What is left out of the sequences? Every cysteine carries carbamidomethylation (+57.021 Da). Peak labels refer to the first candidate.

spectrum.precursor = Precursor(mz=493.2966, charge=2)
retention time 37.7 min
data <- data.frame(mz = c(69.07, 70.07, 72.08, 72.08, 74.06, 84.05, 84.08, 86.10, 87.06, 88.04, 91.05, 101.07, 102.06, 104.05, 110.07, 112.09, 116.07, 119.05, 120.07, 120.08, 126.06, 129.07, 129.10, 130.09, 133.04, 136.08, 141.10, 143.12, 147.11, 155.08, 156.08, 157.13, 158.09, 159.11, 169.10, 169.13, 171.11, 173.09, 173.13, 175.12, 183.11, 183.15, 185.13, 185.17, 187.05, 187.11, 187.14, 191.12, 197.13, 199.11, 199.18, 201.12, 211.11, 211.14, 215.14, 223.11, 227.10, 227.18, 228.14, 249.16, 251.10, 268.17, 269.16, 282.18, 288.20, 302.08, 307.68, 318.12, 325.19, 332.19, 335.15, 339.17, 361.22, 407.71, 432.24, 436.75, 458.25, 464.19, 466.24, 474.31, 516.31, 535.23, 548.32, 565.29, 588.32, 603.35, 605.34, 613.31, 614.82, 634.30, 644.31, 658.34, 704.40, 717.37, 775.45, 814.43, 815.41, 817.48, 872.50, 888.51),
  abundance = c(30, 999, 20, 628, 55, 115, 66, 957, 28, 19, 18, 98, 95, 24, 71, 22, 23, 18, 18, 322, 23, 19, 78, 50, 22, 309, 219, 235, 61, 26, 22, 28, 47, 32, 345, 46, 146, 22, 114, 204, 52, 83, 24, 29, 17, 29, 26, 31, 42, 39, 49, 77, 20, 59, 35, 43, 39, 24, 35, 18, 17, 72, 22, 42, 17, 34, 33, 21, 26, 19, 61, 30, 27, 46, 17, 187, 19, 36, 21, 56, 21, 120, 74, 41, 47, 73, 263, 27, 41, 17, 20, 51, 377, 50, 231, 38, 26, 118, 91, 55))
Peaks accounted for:
| m/z | ion |
|---|---|
| 175.12 | y1 |
| 288.20 | y2 |
| 548.32 | y4 |
| 605.34 | y5 |
| 704.40 | y6 |
| 775.45 | y7 |
| 872.50 | y8 |
| 436.75 | y8^2+ |
| 211.14 | b2 |
| 282.18 | b3 |
| 158.09 | y1-NH3 |
| 183.15 | a2 |
| 141.10 | int PA-CO |
| 143.12 | int AV-CO |
| 155.08 | int GP |
| 169.10 | int PA |
| 171.11 | int AV |
| 228.14 | int AVG |
| 268.17 | int PAV |
| 325.19 | int PAVG |
| 70.07 | imm P |
| 72.08 | imm V |
| 86.10 | imm L/I |
| 112.09 | imm R-NH3 |
| 136.08 | imm Y |
ID: IPAVGPYIR 99%
Mods: none
Formula: C47H76N12O11
Monoisotopic mass: 984.5757 Da
Precursor error: +3.0 ppm
Observed mass: 984.579 Da

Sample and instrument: The proteins underwent trypsin digestion. Fragmented using HCD.